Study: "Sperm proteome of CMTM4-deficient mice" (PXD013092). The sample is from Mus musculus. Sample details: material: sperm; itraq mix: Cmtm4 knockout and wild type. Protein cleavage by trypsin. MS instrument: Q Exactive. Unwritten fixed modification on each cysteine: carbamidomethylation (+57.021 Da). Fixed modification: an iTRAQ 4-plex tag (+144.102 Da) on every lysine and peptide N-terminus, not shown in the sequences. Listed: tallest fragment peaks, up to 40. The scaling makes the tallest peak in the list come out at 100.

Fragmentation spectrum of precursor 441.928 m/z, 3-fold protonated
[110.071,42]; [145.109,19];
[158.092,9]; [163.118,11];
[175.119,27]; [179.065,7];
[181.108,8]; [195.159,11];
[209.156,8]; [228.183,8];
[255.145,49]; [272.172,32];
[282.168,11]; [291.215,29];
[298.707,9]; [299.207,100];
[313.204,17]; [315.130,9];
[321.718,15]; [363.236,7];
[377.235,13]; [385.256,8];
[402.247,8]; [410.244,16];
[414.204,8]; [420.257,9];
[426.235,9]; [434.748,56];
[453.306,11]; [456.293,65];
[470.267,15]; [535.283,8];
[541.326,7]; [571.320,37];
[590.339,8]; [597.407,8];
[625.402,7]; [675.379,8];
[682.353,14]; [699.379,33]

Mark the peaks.
175.119	y1
272.172	y2
385.256	y3
456.293	y4
571.320	y5
699.379	y6
209.156	b1++
625.402	b3
313.204	b3++
377.235	b4++
434.748	b5++
470.267	b6++
158.092	y1-NH3
255.145	y2-NH3
682.353	y6-NH3
426.235	b5-NH3++
597.407	a3
315.130	QDA internal
110.071	H immonium
145.109	tag ion

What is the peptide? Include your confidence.
KAHQDALPR
P(correct): 99%

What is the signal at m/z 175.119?
m/z 175.119 represents y1, namely the last residue (R), charge 1+.